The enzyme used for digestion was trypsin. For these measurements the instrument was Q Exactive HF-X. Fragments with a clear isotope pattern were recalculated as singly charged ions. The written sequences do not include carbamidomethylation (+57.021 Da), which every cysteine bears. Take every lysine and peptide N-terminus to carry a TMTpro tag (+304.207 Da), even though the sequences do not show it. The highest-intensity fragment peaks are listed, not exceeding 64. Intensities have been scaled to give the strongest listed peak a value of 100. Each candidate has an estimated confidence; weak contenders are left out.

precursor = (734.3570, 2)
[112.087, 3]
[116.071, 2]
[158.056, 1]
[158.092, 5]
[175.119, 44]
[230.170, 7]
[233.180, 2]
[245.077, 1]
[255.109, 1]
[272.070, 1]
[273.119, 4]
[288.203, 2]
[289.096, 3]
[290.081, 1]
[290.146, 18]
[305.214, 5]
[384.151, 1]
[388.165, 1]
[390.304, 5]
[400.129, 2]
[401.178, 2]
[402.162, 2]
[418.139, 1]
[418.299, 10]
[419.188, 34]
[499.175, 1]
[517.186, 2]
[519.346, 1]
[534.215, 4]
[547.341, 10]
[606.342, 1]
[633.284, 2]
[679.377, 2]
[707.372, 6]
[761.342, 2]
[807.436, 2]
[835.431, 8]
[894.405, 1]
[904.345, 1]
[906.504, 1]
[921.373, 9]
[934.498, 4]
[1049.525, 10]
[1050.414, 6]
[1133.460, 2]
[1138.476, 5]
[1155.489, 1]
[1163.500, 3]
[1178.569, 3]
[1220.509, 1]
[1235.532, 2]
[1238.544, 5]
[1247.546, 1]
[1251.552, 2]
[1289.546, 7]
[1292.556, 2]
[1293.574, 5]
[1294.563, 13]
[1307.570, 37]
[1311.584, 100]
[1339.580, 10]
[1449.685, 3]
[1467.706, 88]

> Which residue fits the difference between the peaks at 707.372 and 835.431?
Spacing 128.059 -> glutamine (Q), residue mass 128.059.

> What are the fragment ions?
- y1 +R, 175.119
- y2 +D, 290.146
- y3 +E, 419.188
- y4 +D, 534.215
- y5 +V, 633.284
- y6 +Q, 761.342
- y7 +C, 921.373
- y8 +E, 1050.414
- b1 +L, 418.299
- b2 +E, 547.341
- b3 +C, 707.372
- b4 +Q, 835.431
- b5 +V, 934.498
- b6 +D, 1049.525
- b7 +E, 1178.569
- y1-NH3, 158.092
- y2-NH3, 273.119
- y3-H2O, 401.178
- y3-NH3, 402.162
- y4-NH3, 517.186
- y7-NH3, 904.345
- a1, 390.304
- a2, 519.346
- a3, 679.377
- a4, 807.436
- a5, 906.504
- parent, 1467.706
- internal-CQV, 388.165
- internal-ECQ-H2O, 400.129
- internal-ECQ, 418.139
- immonium R-NH3, 112.087
- tag ion, 305.214

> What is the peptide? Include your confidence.
LECQVDEDR, 99%

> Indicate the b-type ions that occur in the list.
b1, b2, b3, b4, b5, b6 and b7.

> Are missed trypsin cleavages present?
None.

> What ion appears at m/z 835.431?
The peak at m/z 835.431 comes from b4, that is, the first 4 residues (LECQ), charge 1+.

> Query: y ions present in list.
y1, y2, y3, y4, y5, y6, y7 and y8.